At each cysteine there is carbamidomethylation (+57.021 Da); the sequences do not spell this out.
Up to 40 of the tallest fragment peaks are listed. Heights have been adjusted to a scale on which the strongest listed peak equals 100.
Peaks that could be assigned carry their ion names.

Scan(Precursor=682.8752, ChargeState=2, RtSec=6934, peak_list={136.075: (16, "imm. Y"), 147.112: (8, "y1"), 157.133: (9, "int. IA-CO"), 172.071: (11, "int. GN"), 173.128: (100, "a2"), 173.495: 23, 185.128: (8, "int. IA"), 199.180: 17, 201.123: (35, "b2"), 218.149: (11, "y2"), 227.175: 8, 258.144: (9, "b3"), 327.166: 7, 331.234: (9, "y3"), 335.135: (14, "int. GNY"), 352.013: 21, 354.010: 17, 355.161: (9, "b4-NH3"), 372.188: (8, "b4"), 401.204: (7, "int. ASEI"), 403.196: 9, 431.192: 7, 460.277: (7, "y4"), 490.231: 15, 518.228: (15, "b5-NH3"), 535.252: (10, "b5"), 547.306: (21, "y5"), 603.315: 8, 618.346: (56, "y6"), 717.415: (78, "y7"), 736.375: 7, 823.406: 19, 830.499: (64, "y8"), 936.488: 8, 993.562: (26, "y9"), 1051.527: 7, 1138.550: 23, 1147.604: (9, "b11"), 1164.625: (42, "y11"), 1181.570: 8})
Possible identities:
1. SLGNYLVASEIAK (prob. 0.99)
Modifications: none; Chemical formula: C61H101N15O20; Explained intensity: 74%; Cleavages seen: 11 of 12; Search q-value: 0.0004; Protein: UMP-CMP kinase 2, mitochondrial (Cmpk2, Q3U5Q7); Position in protein: 308-320; Species: Mus musculus; Measured neutral mass: 1363.736 Da; Specificity: one end was not made by the enzyme; Residues whose order the peaks leave open: S1-L2

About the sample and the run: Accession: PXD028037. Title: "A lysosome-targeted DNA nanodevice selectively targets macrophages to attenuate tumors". Species: Mus musculus. Proteins were proteolysed with trypsin. Data were collected with HCD fragmentation on Orbitrap Fusion Lumos.